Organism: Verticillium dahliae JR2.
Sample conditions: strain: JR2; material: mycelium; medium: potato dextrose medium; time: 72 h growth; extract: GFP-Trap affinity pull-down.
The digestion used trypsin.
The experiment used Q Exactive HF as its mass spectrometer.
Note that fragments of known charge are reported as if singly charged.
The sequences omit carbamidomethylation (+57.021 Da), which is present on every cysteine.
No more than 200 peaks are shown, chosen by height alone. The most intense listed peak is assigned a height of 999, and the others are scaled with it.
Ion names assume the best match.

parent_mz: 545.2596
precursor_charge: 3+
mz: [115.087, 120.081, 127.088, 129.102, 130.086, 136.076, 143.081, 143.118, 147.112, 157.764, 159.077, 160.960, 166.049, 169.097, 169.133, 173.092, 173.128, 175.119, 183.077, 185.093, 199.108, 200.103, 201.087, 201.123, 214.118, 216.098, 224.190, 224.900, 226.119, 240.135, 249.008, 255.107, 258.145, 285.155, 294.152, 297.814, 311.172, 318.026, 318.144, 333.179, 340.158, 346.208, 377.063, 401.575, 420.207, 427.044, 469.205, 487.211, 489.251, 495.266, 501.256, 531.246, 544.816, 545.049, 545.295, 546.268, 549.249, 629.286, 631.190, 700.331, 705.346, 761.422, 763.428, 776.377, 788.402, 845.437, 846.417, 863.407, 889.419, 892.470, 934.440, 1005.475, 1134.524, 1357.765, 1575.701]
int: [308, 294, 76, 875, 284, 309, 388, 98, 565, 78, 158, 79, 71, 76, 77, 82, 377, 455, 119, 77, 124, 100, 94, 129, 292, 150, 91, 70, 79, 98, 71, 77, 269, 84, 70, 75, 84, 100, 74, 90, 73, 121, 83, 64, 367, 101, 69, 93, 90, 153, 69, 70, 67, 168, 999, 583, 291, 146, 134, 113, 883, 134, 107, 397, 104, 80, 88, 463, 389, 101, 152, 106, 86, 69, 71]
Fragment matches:
  147.112 y_1
  333.179 y_3
  420.207 y_4
  549.249 y_5
  705.346 y_7
  776.377 y_8
  863.407 y_9
  934.440 y_10
  1005.475 y_11
  1134.524 y_12
  143.081 b_2
  214.118 b_3
  285.155 b_4
  629.286 b_8
  700.331 b_9
  129.102 y_1-H2O
  130.086 y_1-NH3
  258.145 y_2-H2O
  531.246 y_5-H2O
  115.087 a_2
  159.077 int AS
  173.092 int AE-CO
  183.077 int AE-H2O
  201.087 int AE
  216.098 int ASG
First choice: AAAASGAEAASAGVESGEK
How sure: very high
Modifications: none
Monoisotopic mass: 1632.7591 Da
Cleavages seen: 13 of 18
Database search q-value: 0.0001
From protein: methionine--tRNA ligase (BJF96_g9938, A0AA44W9V3)
Residues: 628-646
Taxon: Verticillium dahliae
Order not fixed by the main ion series: S5-A7, G13-V14, G17-E18